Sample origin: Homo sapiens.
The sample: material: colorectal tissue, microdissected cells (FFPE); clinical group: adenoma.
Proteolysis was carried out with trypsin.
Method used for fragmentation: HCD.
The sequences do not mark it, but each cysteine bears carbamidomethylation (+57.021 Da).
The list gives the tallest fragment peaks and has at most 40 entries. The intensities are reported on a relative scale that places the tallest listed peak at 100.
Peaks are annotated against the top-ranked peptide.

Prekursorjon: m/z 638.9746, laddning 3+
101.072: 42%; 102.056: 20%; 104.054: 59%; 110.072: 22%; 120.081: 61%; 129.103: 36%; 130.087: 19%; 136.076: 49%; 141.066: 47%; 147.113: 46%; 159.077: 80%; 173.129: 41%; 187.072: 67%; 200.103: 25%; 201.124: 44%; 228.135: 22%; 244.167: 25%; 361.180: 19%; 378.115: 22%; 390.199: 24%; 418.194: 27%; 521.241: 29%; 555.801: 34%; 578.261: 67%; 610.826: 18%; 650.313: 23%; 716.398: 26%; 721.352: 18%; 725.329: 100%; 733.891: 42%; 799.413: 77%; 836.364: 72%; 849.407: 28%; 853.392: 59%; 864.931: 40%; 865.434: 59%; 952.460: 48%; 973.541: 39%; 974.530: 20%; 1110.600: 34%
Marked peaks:
immonium Q	101.072
immonium E	102.056
immonium M	104.054
immonium F	120.081
y1-H2O	129.103
y1-NH3	130.087
immonium Y	136.076
internal SA-H2O	141.066
y1	147.113
internal SA	159.077
a2	173.129
internal AQ	200.103
b2	201.124
internal VQ	228.135
y3	390.199
y7-H2O++	418.194
y4	521.241
y5	578.261
b6	650.313
b7	721.352
y6	725.329
y7-NH3	836.364
b8	849.407
y7	853.392
y8	952.460
Likeliest peptide: VTQSAYAQIVQFGMNEK as its M+1 isotope 85%; else VTQSAYAQ(+0.98)IVQFGMNEK 5%
Modifications: none; Chemical formula: C84H132N22O27S; Explained intensity: 67%; Measured neutral mass: 1913.902 Da (M+1 peak); Residues whose order the peaks leave open: V1-T2, Q3-Y6, N15-E16